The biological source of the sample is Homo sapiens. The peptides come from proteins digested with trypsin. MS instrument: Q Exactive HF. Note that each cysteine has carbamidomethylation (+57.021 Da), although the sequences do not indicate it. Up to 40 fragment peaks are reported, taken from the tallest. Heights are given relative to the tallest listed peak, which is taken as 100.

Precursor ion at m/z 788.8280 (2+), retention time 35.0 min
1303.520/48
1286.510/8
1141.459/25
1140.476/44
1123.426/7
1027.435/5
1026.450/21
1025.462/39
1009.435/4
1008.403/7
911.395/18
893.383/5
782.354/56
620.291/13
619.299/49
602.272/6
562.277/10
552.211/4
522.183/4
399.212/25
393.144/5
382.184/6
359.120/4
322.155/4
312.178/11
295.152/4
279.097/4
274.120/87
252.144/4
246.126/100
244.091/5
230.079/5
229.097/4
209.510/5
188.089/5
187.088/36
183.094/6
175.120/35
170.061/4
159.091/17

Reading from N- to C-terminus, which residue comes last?
The residue is arginine (R).

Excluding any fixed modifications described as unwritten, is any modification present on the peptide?
No, there is none to report.

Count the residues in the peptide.
Its length is 12 residues.

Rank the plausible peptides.
SWYDNEYGYSHR (near certain, 99%)

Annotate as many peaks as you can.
[(246.13, "a2"), (274.12, "b2"), (782.35, "y6"), (619.30, "y5"), (1303.52, "y10"), (1140.48, "y9"), (1025.46, "y8"), (175.12, "y1"), (399.21, "y3"), (911.40, "y7"), (159.09, "immonium W"), (312.18, "y2"), (562.28, "y4"), (1286.51, "y10-NH3"), (602.27, "y5-NH3"), (382.18, "y3-NH3"), (393.14, "YDN internal"), (893.38, "y7-H2O"), (230.08, "DN internal"), (295.15, "y2-NH3"), (359.12, "DNE internal"), (522.18, "YDNE internal"), (279.10, "YD internal"), (552.21, "b4")]

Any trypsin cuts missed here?
Count: 0.

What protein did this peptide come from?
Glyceraldehyde-3-phosphate dehydrogenase, testis-specific (GAPDHS, O14556), residues 384 to 395.

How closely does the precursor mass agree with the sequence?
Taking 788.8262 as the calculated m/z, the error equals +2.3 ppm.

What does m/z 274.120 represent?
The identity of the m/z 274.120 peak is b2: the first 2 residues (SW), charge 1+.